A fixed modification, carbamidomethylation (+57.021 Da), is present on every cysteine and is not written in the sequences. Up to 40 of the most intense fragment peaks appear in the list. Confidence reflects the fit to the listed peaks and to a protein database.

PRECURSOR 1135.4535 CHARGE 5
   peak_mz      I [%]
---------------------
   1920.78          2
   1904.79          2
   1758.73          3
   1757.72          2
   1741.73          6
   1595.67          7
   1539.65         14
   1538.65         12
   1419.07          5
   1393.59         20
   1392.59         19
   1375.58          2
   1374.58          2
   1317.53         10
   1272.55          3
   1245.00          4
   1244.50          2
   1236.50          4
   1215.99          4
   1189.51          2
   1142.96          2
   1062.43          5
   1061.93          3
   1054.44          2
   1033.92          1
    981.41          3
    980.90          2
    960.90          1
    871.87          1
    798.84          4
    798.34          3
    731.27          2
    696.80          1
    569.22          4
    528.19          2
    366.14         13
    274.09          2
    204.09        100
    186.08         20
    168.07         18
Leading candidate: unassigned
Measured neutral mass: 5672.231 Da

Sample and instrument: Proteolysis: trypsin. Peptide fragmentation: HCD.